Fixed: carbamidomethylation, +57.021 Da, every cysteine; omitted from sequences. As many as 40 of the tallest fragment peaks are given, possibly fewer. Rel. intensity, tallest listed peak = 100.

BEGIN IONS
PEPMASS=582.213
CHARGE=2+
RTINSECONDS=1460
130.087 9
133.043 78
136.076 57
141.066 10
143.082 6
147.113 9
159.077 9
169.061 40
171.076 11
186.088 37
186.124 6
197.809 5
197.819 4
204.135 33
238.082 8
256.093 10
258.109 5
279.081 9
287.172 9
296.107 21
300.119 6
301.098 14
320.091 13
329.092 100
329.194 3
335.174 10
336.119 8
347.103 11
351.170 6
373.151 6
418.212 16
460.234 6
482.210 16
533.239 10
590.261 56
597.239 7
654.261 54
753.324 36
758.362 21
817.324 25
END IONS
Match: EGCYGDMM(+15.99)GK - weak, 60% or EGCYGDM(+15.99)MGK - weak, 40%
Same sequence; the site is what is uncertain.
Protein: Versican core protein (VCAN, A0A5F5PVK6) | Residues: 216-225 | Protein's organism: Equus caballus | Neutral mass: 1162.411 Da
Identified fragments (top candidate):
mz,ion
130.087,y1-NH3
133.043,imm C(cam)
136.076,imm Y
147.113,y1
159.077,a2
169.061,b2-H2O
186.124,y2-H2O
204.135,y2
287.172,y3-CH4SO
329.092,b3-H2O
336.119,int YGD
347.103,b3
351.170,y3
418.212,y4-CH4SO
482.210,y4
533.239,y5-CH4SO
590.261,y6-CH4SO
597.239,y5
654.261,y6
753.324,y7-CH4SO
817.324,y7

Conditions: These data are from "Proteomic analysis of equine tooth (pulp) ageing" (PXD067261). Sample origin: Equus caballus. Enzymatic digestion was performed using trypsin. Spectrometer: Q Exactive HF.